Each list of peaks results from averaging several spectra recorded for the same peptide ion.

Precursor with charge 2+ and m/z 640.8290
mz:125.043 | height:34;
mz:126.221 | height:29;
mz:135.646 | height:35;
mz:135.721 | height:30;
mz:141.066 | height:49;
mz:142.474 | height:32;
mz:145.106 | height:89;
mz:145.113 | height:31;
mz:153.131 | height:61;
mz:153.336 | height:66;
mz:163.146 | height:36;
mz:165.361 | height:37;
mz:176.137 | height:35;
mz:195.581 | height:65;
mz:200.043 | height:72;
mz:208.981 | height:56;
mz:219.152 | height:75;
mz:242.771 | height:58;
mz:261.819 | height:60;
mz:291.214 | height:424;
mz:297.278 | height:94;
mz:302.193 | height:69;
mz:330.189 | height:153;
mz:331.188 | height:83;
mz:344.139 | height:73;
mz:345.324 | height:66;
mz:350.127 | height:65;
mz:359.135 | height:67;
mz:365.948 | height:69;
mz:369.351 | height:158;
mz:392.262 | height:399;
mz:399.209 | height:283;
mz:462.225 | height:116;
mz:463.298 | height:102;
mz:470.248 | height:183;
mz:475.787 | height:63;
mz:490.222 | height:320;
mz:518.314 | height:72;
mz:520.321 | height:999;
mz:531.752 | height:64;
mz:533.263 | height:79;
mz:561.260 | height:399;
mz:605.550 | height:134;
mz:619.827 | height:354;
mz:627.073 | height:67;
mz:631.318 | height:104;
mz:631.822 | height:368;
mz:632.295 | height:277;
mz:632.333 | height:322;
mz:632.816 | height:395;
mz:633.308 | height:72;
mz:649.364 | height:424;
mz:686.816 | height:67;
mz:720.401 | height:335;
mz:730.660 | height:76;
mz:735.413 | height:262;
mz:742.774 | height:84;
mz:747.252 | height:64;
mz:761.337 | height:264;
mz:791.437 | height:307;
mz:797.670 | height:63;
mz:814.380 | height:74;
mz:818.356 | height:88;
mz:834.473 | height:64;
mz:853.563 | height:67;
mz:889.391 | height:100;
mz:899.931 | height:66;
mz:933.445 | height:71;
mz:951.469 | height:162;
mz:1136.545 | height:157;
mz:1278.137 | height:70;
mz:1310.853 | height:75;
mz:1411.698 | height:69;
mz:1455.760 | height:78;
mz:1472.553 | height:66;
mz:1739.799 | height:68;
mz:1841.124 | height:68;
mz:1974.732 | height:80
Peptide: [+144.1021]-GQC[+57.0215]AAEGATK[+144.1021]
Reliability: 0.99
Next best: none
Elemental formula: C46[13C]6H89N15[15N]2O18S
Backbone bonds with an ion: 8 of 9
What each peak is:
| m/z | ion |
|---|---|
| 145.11 | intact tag |
| 291.21 | y1 |
| 302.19 | a2 |
| 330.19 | b2 |
| 392.26 | y2 |
| 462.23 | a3 |
| 463.30 | y3 |
| 490.22 | b3 |
| 520.32 | y4 |
| 531.75 | y9-NH3++ |
| 533.26 | a4 |
| 561.26 | b4 |
| 631.82 | precursor-H2O++ |
| 632.30 | b5 |
| 632.33 | precursor-H2O++ isotope |
| 633.31 | b5 isotope |
| 649.36 | y5 |
| 720.40 | y6 |
| 761.34 | b6 |
| 791.44 | y7 |
| 818.36 | b7 |
| 889.39 | b8 |
| 951.47 | y8 |

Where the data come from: This one is from Plasmodium falciparum. Fragmentation mode: HCD.